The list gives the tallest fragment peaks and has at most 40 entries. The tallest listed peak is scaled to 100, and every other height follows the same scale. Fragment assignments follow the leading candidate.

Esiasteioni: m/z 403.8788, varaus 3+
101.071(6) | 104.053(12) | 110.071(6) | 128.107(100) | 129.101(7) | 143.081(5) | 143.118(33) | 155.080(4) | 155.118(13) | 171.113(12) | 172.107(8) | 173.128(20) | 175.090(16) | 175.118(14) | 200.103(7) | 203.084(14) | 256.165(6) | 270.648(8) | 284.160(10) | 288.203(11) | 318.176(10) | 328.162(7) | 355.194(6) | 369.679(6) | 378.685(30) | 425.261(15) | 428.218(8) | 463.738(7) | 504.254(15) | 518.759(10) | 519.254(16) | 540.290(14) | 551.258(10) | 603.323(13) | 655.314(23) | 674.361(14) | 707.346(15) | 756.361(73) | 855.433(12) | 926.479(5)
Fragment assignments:
175.118  y1 +R
288.203  y2 +I
425.261  y3 +H
540.290  y4 +D
270.648  y4(2+)
655.314  y5 +D
328.162  y5(2+)
756.361  y6 +T
378.685  y6(2+)
855.433  y7 +V
428.218  y7(2+)
926.479  y8 +A
463.738  y8(2+)
284.160  b2 +[+42.0106]-LQ
355.194  b3 +A
369.679  y6-18(2+)
518.759  y9-18(2+)
519.254  y9-17(2+)
128.107  a1
256.165  a2
143.118  int AV-28
171.113  int AV
172.107  int QA-28
200.103  int QA
101.071  Q immonium
110.071  H immonium
Peptide candidates:
1) [+42.0106]-LQAVTDDHIR	99%
Modified residues: acetylation on the N-terminus
Formula: C51H84N16O18
Intensity explained: 73%
Backbone bonds with an ion: 8 of 9
Protein: Flavin reductase (NADPH) (BLVRB, P30043)
Location: 125-134
Residues the ladder does not order: L1-Q2

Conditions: This sample is of Homo sapiens origin. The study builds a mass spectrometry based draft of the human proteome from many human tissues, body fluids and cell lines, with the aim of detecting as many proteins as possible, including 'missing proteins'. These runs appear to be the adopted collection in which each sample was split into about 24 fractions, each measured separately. Peptides were generated by digestion with trypsin. Fragmentation = HCD.